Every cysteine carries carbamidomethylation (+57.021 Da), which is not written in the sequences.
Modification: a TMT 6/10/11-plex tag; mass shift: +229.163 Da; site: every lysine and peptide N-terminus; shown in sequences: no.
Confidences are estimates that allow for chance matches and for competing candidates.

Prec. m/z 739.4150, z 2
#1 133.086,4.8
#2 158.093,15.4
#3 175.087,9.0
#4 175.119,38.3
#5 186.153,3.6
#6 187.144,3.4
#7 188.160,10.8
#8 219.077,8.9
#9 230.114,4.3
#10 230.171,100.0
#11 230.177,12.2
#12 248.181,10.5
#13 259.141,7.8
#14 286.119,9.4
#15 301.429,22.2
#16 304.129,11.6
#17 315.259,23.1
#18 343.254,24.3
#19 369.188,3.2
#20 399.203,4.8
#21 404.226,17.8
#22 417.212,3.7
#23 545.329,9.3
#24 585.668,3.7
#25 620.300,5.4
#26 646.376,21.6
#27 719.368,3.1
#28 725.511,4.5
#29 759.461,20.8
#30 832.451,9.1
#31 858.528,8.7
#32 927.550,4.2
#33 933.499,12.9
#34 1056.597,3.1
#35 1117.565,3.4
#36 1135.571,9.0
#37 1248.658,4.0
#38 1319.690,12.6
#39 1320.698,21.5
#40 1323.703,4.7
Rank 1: LW[+15.9949]TLVSEQTR, 90%
Modified residues: oxidation on W2 | Precursor mass error: +1.0 ppm | Explained intensity: 73% | Bond coverage: 7 of 9 | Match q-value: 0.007 | Protein match: Large ribosomal subunit protein uL15 (Rpl27a, P14115) | Organism: Mus musculus | Precursor neutral mass: 1476.815 Da | Residues the ladder does not order: S6-E7, Q8-T9
Fragment annotation: tag ion at 230.17; y1 at 175.12; b1 at 343.25; a1 at 315.26; b3 at 646.38; b4 at 759.46; y3 at 404.23; y1-NH3 at 158.09; y8 at 933.50; internal-W[+15.9949]T at 304.13; internal-W[+15.9949]T-H2O at 286.12; b2 at 545.33; y7 at 832.45; y9 at 1135.57; b5 at 858.53; y2-NH3 at 259.14; y5 at 620.30; internal-W[+15.9949]TL-H2O at 399.20; internal-QT at 230.11; b6-H2O at 927.55; internal-W[+15.9949]TL at 417.21; y9-H2O at 1117.57; b7-H2O at 1056.60; y6 at 719.37

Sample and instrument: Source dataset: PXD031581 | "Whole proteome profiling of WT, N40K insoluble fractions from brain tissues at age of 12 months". Sample from Mus musculus. Conditions of this sample: run type: fraction series; material: hippocampus; time: 12 months of age; extract: RIPA-insoluble fraction (8 M urea, 2% SDS); tmt mix: wild type and N40K transgenic; fraction: 35. The protein sample was treated with trypsin for digestion. The peptide ions were fragmented by HCD; the mass spectrometer was Q Exactive HF.